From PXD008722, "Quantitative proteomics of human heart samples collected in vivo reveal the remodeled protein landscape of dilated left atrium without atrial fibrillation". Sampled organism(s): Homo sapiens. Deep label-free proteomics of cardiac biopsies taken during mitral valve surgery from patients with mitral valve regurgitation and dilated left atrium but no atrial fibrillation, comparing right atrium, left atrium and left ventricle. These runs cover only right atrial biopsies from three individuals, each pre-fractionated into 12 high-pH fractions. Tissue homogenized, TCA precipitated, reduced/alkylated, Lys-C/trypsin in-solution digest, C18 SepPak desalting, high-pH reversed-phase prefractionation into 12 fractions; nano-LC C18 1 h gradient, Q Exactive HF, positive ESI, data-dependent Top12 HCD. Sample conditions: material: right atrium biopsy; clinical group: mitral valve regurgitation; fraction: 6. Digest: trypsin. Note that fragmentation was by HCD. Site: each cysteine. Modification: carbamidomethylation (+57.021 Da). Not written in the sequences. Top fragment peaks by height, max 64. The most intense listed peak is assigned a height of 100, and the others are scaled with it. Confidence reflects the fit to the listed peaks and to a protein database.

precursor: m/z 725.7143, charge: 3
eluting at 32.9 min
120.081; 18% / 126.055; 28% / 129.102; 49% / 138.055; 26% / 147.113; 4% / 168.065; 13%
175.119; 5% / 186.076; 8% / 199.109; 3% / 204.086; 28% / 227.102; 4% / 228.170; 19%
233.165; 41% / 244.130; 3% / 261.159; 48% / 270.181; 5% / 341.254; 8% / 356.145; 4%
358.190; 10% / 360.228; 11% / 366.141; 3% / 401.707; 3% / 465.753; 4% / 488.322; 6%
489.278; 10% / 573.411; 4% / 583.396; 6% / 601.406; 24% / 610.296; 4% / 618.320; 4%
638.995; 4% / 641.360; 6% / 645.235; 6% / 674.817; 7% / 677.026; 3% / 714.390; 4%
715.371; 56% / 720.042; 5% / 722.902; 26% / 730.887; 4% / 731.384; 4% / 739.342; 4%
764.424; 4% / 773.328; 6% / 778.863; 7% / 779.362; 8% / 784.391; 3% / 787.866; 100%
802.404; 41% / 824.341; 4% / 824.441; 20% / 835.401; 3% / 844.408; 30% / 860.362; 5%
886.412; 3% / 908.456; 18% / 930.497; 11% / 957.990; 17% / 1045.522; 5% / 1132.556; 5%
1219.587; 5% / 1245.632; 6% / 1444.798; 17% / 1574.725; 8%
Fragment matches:
787.866  y14^2+
715.371  y6
261.159  b2
802.404  y7
233.165  a2
844.408  y15^2+
601.406  b5
228.170  internal-VK
120.081  F immonium
908.456  y16^2+
957.990  y17^2+
360.228  b3
930.497  y8
489.278  y4
358.190  y6^2+
341.254  internal-LVK
1574.725  y14
779.362  y14-H2O^2+ isotope
778.863  y14-H2O^2+
674.817  y12^2+
645.235  internal-PEESSD
488.322  b4
583.396  b5-H2O
1245.632  b11
1132.556  y10
1045.522  y9
1219.587  y11
720.042  prec-NH3^3+
175.119  y1
739.342  y13^2+
465.753  y8^2+
610.296  y11^2+
356.145  internal-PEE
618.320  y5
227.102  internal-PE
573.411  a5
731.384  b13^2+ isotope
730.887  b13^2+
638.995  y17^3+
784.391  y7-H2O
244.130  internal-DK
835.401  y15-H2O^2+
401.707  y7^2+
199.109  internal-PE-CO
Candidates, best first:
- FLVKIPEESSDKSPETVNR (prob. 99%)
Modifications: none
Chemical formula: C95H155N25O33
Theoretical neutral mass: 2174.1219 Da
Precursor error: -0.4 ppm
Intensity explained: 70%
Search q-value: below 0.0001
Protein match: Muscular LMNA-interacting protein (MLIP, Q5VWP3)
Position in protein: 66-84
Neutral mass: 2174.121 Da